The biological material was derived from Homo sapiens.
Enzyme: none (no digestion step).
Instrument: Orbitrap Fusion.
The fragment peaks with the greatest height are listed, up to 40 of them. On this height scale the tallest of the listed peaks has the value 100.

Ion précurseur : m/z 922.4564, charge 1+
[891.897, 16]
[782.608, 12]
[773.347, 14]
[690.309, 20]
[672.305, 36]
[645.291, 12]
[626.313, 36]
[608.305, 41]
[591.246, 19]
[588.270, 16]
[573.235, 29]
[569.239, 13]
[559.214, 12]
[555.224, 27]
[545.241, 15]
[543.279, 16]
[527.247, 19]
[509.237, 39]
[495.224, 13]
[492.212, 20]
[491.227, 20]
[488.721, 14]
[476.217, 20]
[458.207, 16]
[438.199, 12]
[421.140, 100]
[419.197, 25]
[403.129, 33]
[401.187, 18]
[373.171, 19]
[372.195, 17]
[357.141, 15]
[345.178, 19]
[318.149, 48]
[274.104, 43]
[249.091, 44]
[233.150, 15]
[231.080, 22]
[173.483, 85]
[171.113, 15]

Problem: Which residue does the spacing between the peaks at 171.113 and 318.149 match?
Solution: A difference of 147.036 is observed; it matches methionine (M) with oxidation, residue mass 147.035.

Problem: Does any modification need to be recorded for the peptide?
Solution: The answer is yes: oxidation on M3.

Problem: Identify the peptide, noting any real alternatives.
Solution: GLM(ox)TGDVTI - 0.99

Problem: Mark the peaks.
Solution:
  171.113 b2
  233.150 y2
  274.104 int(TGD)
  318.149 b3
  373.171 int(TGDV)
  401.187 b4-H2O
  419.197 b4
  421.140 int(M(ox)TGD)
  458.207 b5-H2O
  476.217 b5
  527.247 b6-CH4SO
  573.235 b6-H2O
  591.246 b6
  626.313 b7-CH4SO
  672.305 b7-H2O
  690.309 b7
  773.347 b8-H2O

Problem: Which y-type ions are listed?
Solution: y2.

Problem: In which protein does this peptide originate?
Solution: Exosome RNA helicase MTR4 (MTREX, P42285), residues 210 to 218.

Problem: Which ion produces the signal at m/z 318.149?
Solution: m/z 318.149: b3, the first 3 residues (GLM), charge 1+.

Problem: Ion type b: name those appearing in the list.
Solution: b2, b3, b4, b5, b6 and b7.